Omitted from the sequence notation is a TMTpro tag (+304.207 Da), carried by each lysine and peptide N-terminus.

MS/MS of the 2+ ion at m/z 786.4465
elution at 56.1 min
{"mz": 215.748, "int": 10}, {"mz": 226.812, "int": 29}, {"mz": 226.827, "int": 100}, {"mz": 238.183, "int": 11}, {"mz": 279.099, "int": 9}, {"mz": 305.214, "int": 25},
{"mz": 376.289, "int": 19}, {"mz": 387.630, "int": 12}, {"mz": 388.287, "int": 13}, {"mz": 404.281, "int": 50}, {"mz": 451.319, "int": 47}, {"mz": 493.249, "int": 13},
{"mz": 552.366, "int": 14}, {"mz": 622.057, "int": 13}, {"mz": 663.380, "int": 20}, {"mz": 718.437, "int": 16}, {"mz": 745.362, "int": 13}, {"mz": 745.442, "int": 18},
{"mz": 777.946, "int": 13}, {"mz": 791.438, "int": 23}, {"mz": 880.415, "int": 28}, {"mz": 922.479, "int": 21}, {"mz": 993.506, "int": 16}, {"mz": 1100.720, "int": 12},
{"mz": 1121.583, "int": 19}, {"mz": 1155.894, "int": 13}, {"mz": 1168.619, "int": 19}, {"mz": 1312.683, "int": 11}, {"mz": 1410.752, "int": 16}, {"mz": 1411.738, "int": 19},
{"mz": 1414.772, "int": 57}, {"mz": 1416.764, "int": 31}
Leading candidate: VMQQMAQK
How sure: very strong, 99%
Mods: only the fixed ones | Monoisotopic mass: 1570.8820 Da | Error: -2.3 ppm | Matched intensity: 35% | Cleavages seen: 6 of 7 | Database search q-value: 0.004 | From protein: Transcriptional regulator (Bd0184, Q6MRA7) | Protein positions: 46-53 | Organism: Bdellovibrio bacteriovorus | Precursor neutral mass: 1570.878 Da | Residues the ladder does not order: M2-Q3
Fragment matches:
b1 404.281
y1 451.319
whole tag 305.214
b4 791.438
b5 922.479
b3 663.380
y7 1168.619
b7 1121.583
a1 376.289
b6 993.506

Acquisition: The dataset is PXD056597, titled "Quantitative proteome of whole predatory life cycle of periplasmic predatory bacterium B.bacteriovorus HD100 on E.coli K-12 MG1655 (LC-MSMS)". The sample analysed here came from Bdellovibrio bacteriovorus HD100. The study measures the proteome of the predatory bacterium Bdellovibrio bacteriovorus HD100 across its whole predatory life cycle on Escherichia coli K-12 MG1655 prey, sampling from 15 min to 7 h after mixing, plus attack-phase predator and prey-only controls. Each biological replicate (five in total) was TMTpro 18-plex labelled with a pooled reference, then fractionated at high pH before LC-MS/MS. The sample: strain: HD100 and K-12 MG1655; material: cell pellet; genotype: wild type; medium: Ca/HEPES buffer. Protease for the digest: trypsin. The peptides were measured on Orbitrap Fusion Lumos.